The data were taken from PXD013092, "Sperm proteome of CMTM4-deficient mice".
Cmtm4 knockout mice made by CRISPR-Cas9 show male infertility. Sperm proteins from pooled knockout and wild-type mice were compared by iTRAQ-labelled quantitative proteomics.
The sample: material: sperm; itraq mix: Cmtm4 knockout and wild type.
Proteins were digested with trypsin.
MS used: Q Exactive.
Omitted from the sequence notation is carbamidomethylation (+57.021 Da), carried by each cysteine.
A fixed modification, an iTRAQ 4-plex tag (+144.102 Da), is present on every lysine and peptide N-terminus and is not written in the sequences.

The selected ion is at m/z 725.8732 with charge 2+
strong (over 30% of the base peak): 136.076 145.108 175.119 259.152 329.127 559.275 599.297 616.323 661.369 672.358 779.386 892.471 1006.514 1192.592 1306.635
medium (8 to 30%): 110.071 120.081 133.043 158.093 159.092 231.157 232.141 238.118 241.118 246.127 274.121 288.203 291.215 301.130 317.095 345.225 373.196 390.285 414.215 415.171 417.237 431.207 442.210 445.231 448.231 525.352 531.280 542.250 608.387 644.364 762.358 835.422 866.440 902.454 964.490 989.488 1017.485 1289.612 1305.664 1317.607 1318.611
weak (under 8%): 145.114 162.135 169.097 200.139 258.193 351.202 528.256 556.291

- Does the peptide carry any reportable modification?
  None to report.

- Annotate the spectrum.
  175.119 is y1 +R, 288.203 is y2 +L, 448.231 is y3 +C, 616.323 is y5 +PA, 779.386 is y6 +Y, 892.471 is y7 +L, 1006.514 is y8 +N, 1192.592 is y9 +W, 259.152 is b1 +N, 445.231 is b2 +W, 559.275 is b3 +N, 672.358 is b4 +L, 835.422 is b5 +Y, 158.093 is y1-17, 431.207 is y3-17, 599.297 is y5-17, 762.358 is y6-17, 989.488 is y8-17, 542.250 is b3-17, 231.157 is a1, 417.237 is a2, 531.280 is a3, 644.364 is a4, 169.097 is internal-PA, 246.127 is internal-CL-28, 274.121 is internal-CL, 301.130 is internal-WN, 329.127 is internal-PAC, 414.215 is internal-WNL, 442.210 is internal-PACL, 133.043 is imm. C(cam), 136.076 is imm. Y, 159.092 is imm. W, 145.108 is tag ion

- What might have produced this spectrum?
  NWNLYPACLR, confident, 99%

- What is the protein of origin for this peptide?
  tRNA (guanine(6)-N(2))-methyltransferase THUMP3 (Thumpd3, P97770), residues 421 to 430.

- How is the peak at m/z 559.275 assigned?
  The annotation at m/z 559.275 is b3, which stands for the first 3 residues (NWN), charge 1+.